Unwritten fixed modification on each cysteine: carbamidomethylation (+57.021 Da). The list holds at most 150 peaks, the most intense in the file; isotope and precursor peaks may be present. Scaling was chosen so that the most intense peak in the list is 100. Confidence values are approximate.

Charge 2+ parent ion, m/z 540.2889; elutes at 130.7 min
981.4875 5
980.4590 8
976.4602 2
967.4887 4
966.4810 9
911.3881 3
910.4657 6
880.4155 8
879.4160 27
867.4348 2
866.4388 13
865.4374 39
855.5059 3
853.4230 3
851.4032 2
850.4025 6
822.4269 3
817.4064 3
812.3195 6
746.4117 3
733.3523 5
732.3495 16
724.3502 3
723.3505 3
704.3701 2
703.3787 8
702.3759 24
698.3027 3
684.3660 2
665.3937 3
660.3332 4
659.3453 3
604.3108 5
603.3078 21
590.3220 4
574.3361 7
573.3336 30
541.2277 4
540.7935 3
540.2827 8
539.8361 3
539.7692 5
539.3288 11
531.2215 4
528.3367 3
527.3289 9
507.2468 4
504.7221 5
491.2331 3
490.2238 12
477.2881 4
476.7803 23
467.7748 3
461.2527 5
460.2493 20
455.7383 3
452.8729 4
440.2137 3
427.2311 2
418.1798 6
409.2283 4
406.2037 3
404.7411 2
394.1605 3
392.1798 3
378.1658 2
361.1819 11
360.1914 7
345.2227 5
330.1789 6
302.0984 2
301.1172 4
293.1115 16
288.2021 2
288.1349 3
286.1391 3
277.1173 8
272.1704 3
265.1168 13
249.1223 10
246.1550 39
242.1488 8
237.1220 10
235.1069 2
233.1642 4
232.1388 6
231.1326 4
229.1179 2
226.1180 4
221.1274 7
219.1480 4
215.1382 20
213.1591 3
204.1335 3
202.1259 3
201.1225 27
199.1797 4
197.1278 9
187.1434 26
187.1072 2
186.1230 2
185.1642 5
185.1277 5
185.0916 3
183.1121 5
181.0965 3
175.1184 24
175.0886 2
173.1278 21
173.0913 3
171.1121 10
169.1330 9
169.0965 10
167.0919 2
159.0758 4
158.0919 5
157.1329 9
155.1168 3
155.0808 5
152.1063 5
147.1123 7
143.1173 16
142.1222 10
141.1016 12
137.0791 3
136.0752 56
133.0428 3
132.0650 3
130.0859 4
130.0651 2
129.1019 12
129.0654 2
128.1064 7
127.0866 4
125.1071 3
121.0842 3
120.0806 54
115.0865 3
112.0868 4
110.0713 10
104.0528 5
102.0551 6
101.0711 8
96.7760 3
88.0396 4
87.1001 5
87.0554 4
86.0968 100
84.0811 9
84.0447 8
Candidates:
* LTYEIVDAR | 0.99
Mods: none; Chemical formula: C48H78N12O16; Monoisotopic mass: 1078.5659 Da; Backbone bonds with an ion: 8 of 8; Stretches of unproven order: none
Peaks accounted for: 175.1184 y(1)+, 246.1550 y(2)+, 361.1819 y(3)+, 460.2493 y(4)+, 573.3336 y(5)+, 702.3759 y(6)+, 865.4374 y(7)+, 966.4810 y(8)+, 215.1382 b(2)+, 507.2468 b(4)+, 158.0919 y(1)-NH3+, 684.3660 y(6)-H2O+, 197.1278 b(2)-H2O+, 360.1914 b(3)-H2O+, 187.1434 a(2)+, 286.1391 VDA internal, 394.1605 TYE internal, 84.0447 Imm-E-H2O, 86.0968 Imm-L/I, 88.0396 Imm-D, 102.0551 Imm-E, 112.0868 Imm-R-NH3, 136.0752 Imm-Y, 87.1001 Imm-L/I 13C, 137.0791 Imm-Y 13C, 461.2527 y(4)+ 13C, 574.3361 y(5)+ 13C, 703.3787 y(6)+ 13C, 866.4388 y(7)+ 13C, 867.4348 y(7)+ 13C2, 967.4887 y(8)+ 13C

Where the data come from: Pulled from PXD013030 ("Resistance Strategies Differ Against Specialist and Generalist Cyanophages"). Conditions of this sample: organism: Synechococcus; treatment: cyanophage infection. Proteins were digested with trypsin. MS instrument: Q Exactive | fragmentation: HCD.